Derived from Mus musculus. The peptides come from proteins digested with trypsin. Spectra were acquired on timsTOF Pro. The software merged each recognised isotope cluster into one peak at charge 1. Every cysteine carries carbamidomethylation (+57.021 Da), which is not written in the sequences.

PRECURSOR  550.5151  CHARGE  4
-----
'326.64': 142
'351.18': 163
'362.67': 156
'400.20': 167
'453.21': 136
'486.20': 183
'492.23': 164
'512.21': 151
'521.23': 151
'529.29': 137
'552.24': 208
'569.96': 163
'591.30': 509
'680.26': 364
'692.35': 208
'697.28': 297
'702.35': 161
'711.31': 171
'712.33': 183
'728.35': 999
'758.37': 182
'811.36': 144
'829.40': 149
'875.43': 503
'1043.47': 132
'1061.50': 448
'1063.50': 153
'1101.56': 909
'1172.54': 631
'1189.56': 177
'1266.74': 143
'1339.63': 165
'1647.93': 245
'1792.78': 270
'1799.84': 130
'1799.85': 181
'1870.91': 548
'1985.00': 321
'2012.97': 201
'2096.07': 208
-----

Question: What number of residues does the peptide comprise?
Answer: 17 residues.

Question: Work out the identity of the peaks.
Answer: y6 = 728.35, y9-NH3 = 1172.54, y5 = 591.30, y7 = 875.43, y8 = 1061.50, b5-NH3 = 680.26, b5 = 697.28, b14-H2O = 1792.78, y16 = 2012.97, y14 = 1799.85, y9 = 1189.56, b3 = 400.20, y11^2 = 702.35, HDSI internal = 453.21

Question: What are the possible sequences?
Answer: WNVHCVTLQWFHDSIEK [almost certain, 99%]

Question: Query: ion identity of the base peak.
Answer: The peak at m/z 728.35 comes from y6, that is, the last 6 residues (HDSIEK), charge 1+.

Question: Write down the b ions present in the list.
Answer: b3 and b5.

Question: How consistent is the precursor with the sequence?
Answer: Expected m/z 550.5165; deviation -2.5 ppm.

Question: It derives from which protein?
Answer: DNA topoisomerase 2-binding protein 1 (Topbp1, Q6ZQF0), residues 257 to 273.